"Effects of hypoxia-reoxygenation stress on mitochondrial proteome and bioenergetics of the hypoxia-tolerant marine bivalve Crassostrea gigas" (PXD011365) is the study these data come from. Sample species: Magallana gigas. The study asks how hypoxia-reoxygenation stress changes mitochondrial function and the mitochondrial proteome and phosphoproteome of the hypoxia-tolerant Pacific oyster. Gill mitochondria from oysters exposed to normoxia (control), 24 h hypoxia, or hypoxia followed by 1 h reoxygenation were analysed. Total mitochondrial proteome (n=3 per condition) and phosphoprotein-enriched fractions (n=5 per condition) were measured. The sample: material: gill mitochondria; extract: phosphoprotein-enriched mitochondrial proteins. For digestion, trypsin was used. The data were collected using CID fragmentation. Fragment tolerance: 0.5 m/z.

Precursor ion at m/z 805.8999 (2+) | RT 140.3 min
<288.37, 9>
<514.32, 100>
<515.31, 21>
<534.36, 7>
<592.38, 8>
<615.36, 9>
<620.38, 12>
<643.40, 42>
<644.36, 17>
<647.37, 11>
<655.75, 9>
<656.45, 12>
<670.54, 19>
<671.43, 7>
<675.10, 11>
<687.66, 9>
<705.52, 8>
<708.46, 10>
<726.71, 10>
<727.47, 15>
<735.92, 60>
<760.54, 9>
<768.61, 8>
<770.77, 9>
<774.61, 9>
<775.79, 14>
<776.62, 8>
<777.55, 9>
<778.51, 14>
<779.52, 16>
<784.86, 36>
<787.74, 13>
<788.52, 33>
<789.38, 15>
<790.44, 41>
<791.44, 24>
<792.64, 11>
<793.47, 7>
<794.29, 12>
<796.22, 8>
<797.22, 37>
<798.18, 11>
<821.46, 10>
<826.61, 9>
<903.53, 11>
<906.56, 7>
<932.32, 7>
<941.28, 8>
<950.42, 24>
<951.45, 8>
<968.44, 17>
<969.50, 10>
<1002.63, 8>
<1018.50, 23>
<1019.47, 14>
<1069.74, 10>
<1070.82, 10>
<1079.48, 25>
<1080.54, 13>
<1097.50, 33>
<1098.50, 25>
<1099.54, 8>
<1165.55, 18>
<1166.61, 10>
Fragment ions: y4 514.32 | y4 isotope 515.31 | y5 643.40 | y5 isotope 644.36 | y10^2+ 670.54 | y12-H2O^2+ 768.61 | y12^2+ 777.55 | y6 790.44 | y6 isotope 791.44 | precursor-H2O^2+ 797.22 | b7 821.46 | y7 903.53 | b8-H2O 950.42 | b8 968.44 | b8 isotope 969.50 | y8 1018.50 | y8 isotope 1019.47 | b9-H2O 1079.48 | b9-H2O isotope 1080.54 | b9 1097.50 | b9 isotope 1098.50 | y9 1165.55 | y9 isotope 1166.61
Proposed sequence: GTLC[Propionamide]FDLFEPEIR (highly likely)
Calculated monoisotopic mass: 1609.7810 Da
Error: +2.6 ppm
Intensity explained: 52%
Bonds covered: 8 of 12
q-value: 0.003
Stretches of unproven order: T2-L3, P10-R13